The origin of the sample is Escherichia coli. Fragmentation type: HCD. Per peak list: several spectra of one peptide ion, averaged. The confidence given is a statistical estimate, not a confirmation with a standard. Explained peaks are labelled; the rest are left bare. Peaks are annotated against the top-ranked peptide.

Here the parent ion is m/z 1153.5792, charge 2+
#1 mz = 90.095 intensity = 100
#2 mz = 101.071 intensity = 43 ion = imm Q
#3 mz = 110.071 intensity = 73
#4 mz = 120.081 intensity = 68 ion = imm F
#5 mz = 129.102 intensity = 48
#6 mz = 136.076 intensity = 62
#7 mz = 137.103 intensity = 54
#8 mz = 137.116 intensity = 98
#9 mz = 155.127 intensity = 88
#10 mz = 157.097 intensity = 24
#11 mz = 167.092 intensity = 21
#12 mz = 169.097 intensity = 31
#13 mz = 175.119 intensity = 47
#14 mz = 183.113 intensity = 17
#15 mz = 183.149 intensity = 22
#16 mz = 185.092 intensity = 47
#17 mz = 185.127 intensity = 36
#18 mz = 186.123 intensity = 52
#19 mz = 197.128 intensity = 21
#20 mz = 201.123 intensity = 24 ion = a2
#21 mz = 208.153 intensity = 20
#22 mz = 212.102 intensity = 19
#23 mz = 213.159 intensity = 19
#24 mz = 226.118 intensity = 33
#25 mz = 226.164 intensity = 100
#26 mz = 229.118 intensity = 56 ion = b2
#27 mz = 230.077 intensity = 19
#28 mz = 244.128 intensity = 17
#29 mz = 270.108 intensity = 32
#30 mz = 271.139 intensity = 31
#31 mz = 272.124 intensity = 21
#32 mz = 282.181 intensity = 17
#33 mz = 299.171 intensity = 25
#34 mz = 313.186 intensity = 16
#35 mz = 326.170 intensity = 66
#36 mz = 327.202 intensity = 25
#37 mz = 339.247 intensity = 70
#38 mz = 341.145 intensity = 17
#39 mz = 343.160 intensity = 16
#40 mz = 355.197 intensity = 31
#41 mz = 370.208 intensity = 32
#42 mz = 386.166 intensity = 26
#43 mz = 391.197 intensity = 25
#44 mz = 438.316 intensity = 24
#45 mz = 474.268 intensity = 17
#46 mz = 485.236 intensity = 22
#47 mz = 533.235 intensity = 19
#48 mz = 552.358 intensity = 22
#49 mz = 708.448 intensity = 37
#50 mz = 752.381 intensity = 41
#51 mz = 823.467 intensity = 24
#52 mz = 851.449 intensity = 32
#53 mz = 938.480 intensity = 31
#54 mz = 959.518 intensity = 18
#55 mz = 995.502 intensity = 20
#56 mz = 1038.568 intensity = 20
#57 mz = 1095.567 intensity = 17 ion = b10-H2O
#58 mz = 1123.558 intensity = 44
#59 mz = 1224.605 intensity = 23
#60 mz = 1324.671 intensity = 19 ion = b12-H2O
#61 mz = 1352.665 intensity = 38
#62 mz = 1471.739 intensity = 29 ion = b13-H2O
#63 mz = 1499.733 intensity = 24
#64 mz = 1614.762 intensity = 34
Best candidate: LDEIDRVSGQTQFN(deam)GVN(deam)VLAK(deam)
Certainty: 25%
Not ruled out: LDEIDRVSGQTQ(deam)FN(deam)GVNVLAK(deam), probability 15%; LDEIDRVSGQ(deam)TQFN(deam)GVNVLAK(deam), probability 10%; none of these, probability 50%
Localization is not certain.